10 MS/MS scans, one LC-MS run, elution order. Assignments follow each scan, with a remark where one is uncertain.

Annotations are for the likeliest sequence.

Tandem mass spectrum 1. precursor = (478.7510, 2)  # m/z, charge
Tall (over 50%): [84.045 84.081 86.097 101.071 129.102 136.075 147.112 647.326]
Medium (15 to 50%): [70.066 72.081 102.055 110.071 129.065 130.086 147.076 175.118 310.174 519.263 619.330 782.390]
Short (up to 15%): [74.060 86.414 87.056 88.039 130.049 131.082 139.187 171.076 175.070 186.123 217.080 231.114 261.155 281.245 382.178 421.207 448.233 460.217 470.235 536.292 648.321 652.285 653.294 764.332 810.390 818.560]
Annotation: y1 = 147.112, y2 = 310.174, b3 = 448.233, b4 = 519.263, b5 = 647.326, b6 = 810.390, y1-H2O = 129.102, y1-NH3 = 130.086, y3-NH3 = 421.207, a5 = 619.330, a6 = 782.390, p-NH3++ = 470.235, immonium Q-NH3 = 84.045, immonium K-NH3 = 84.081, immonium Q = 101.071, immonium Y = 136.075
Best match: RQYAQYK (0.50); none of these (0.50)

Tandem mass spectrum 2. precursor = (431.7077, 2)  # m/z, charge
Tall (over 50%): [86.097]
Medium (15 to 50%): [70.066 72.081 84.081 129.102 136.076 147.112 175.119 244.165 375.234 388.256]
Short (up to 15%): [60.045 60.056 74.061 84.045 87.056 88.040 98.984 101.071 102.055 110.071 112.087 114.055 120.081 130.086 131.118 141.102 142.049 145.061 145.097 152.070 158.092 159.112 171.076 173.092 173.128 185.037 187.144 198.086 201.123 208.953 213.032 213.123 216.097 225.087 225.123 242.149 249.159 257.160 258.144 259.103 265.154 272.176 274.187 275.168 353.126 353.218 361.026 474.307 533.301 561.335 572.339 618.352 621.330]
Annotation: no assignments
Best match: no peptide assigned

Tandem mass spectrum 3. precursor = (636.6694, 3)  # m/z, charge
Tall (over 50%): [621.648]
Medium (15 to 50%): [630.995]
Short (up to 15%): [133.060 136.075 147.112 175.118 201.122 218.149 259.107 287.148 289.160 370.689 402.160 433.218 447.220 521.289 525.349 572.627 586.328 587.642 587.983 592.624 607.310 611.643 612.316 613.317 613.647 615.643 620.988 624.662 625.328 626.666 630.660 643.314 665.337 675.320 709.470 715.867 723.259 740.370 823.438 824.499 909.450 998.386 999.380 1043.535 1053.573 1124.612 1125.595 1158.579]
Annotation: no assignments
Best match: no reliable match

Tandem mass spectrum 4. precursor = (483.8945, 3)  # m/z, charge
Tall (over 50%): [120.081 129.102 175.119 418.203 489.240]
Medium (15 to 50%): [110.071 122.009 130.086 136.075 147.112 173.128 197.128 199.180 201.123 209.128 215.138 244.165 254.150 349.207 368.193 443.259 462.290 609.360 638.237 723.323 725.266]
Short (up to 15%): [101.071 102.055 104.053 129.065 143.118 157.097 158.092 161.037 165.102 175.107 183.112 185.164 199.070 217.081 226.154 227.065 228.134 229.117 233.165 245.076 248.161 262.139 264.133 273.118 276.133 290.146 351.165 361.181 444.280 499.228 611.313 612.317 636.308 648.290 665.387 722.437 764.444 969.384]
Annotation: no assignments
Best match: unidentified

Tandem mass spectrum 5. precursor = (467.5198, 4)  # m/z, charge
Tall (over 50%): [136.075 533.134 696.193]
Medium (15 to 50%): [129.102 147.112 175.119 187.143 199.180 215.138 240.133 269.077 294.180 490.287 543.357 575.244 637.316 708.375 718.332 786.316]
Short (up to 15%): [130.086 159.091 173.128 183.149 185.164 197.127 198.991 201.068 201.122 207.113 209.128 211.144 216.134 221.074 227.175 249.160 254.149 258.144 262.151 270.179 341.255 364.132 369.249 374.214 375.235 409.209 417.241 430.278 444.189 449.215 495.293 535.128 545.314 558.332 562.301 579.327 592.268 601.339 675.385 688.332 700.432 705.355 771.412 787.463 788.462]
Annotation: no assignments
Best match: no peptide assigned

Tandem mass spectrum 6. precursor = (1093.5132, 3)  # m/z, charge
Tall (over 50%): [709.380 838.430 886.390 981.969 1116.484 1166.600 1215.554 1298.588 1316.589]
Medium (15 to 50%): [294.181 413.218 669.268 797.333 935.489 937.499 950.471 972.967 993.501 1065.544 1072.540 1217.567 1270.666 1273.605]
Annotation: no assignments
Best match: no peptide assigned

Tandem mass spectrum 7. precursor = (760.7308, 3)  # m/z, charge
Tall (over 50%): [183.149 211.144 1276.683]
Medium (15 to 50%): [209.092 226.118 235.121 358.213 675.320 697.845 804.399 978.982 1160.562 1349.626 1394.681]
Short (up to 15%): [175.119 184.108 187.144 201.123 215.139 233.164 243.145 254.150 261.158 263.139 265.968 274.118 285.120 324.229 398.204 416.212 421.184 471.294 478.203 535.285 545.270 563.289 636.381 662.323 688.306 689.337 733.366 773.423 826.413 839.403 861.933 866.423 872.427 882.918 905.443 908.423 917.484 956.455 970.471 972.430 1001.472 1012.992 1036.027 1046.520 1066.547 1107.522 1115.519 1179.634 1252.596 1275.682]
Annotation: no assignments
Best match: unknown

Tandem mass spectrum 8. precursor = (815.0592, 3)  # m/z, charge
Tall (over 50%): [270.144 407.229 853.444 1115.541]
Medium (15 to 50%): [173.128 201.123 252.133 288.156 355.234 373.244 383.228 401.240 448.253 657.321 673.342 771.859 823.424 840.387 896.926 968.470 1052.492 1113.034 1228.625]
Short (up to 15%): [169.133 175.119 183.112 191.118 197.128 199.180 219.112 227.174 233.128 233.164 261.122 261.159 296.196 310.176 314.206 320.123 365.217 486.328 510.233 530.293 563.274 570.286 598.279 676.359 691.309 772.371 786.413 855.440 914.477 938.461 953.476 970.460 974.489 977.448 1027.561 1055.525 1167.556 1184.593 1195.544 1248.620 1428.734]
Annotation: no assignments
Best match: unassigned

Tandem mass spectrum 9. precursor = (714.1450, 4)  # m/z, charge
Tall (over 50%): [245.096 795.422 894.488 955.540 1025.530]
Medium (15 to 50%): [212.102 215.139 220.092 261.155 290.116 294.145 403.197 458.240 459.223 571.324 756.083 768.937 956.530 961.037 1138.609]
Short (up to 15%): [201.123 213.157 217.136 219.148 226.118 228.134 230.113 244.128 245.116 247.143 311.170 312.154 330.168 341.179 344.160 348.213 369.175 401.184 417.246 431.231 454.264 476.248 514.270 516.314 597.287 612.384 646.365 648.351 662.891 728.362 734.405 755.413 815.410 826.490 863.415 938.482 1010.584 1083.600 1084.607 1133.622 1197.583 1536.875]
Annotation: no assignments
Best match: unassigned

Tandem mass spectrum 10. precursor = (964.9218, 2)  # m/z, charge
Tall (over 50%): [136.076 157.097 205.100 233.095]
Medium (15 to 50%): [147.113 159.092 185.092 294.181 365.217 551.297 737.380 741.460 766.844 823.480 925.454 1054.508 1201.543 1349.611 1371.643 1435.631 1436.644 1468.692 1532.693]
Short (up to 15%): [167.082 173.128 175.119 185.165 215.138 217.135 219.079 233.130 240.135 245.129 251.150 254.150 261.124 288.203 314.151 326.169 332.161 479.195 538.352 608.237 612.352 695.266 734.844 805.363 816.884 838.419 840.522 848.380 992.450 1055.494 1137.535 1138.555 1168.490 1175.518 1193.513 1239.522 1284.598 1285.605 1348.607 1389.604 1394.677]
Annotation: no assignments
Best match: none found

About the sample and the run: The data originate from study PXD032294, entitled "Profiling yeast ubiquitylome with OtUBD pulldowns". Species: Saccharomyces cerevisiae. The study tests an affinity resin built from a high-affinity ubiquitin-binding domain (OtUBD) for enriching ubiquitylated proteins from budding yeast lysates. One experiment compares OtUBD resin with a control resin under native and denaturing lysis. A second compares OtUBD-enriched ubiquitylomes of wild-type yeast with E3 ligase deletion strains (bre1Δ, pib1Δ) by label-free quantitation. Recorded for this sample: material: whole cell lysate, affinity pulldown eluate; medium: YPD; time: mid-exponential phase. The protease used was trypsin. Acquisition was done on Q Exactive.